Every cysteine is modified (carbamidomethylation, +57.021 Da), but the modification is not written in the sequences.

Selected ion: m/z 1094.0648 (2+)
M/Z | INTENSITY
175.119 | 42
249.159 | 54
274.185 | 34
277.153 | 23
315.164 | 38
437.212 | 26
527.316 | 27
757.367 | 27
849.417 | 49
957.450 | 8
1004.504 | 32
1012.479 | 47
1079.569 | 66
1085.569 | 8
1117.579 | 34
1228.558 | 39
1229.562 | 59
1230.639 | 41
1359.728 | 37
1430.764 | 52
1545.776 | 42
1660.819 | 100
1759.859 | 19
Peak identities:
- y1, 175.119
- y2, 274.185
- y8, 1004.504
- y9, 1117.579
- y11, 1359.728
- y12, 1430.764
- y13, 1545.776
- y14, 1660.819
- y15, 1759.859
- b3, 315.164
- b5, 527.316
- b7, 757.367
- b9, 957.450
- prec-17^2+, 1085.569
Proposed peptide: KADLVDDAELLELVEMEVR
How sure: almost certain
Mods: none | Formula: C94H159N23O34S | Error: +0.5 ppm | Matched intensity: 55% | Bond coverage: 11 of 18 | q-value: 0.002 | Observed mass: 2186.115 Da | Cleavage: one end was not made by the enzyme | Order taken from the database: K1-D3, E12-E17

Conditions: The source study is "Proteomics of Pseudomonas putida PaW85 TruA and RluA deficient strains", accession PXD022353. Origin (species): Pseudomonas putida KT2440. Recorded for this sample: strain: PaW85 (KT2440 isogenic); material: whole cells; genotype: wild type; medium: M9 glucose + casamino acids; time: mid-log phase. The peptides result from digestion with trypsin. Run on LTQ Orbitrap XL.